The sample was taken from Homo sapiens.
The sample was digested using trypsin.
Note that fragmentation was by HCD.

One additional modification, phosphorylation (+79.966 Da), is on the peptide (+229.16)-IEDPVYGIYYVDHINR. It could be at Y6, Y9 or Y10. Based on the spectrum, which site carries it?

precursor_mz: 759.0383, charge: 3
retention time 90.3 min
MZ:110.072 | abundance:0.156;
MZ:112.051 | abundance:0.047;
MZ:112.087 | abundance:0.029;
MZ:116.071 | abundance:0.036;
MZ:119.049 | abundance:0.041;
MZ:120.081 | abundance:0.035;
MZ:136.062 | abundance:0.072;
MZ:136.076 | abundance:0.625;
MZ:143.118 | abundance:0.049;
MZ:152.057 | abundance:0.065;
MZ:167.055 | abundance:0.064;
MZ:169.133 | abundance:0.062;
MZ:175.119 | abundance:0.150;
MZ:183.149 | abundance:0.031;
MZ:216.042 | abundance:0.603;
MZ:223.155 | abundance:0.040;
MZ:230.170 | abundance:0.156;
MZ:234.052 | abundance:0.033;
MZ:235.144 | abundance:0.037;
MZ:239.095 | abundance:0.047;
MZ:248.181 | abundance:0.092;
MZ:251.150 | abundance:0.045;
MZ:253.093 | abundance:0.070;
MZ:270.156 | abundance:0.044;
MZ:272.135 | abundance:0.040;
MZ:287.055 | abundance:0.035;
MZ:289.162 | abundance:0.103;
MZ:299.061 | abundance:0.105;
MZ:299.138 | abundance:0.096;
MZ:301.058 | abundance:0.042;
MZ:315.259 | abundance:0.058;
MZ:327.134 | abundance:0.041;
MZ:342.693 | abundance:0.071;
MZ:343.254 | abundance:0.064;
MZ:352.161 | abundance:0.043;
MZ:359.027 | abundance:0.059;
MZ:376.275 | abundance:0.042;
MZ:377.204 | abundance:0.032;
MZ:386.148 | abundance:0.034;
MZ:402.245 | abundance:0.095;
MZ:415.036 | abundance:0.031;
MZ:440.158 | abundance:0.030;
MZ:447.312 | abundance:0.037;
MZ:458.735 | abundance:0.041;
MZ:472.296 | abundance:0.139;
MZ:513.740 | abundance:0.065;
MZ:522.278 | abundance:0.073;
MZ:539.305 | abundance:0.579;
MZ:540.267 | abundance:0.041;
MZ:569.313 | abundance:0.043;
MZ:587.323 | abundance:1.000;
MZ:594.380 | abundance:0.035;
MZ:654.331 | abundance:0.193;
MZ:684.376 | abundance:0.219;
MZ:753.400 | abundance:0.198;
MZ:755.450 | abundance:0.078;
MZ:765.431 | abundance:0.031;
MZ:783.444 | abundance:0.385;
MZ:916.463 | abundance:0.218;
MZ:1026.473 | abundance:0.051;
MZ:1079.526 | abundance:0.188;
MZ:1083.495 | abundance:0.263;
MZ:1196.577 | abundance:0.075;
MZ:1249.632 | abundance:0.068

The site of modification is Y6; the peptide is (+229.16)-IEDPVY(+79.97)GIYYVDHINR. Modification at Y6 explains y8+ at 1079.526, b7+ at 1083.495 and b8+ at 1196.577; modification at Y9 does not. Evidence: y7+ at 916.463, y8+ at 1079.526 and b7+ at 1083.495. Fits Y6. Does not fit Y10.

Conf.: very strong
Peak identities: y1+ +R at 175.119 | y2+ +N at 289.162 | y3+ +I at 402.245 | y4+ +H at 539.305 | y4++ at 270.156 | y5+ +D at 654.331 | y6+ +V at 753.400 | y6++ at 377.204 | y7+ +Y at 916.463 | y7++ at 458.735 | y8+ +Y at 1079.526 | y8++ at 540.267 | y10+ +GI at 1249.632 | b1+ +(+229.16)-I at 343.254 | b2+ +E at 472.296 | b3+ +D at 587.323 | b4+ +P at 684.376 | b5+ +V at 783.444 | b6+ +Y(+79.97) at 1026.473 | b7+ +G at 1083.495 | b8+ +I at 1196.577 | y2-NH3+ at 272.135 | y4-NH3+ at 522.278 | b3-H2O+ at 569.313 | b5-H2O+ at 765.431 | a1+ at 315.259 | a5+ at 755.450 | int. HI-CO at 223.155 | int. HI at 251.150 | int. DH at 253.093 | int. YY-CO at 299.138 | int. Y(+79.97)G at 301.058 | int. YY at 327.134 | int. VDH at 352.161 | int. PVY(+79.97) at 440.158 | H immonium at 110.072 | R-NH3 immonium at 112.087 | Y immonium at 136.076 | Y(ph) immonium at 216.042 | cleaved tag at 230.170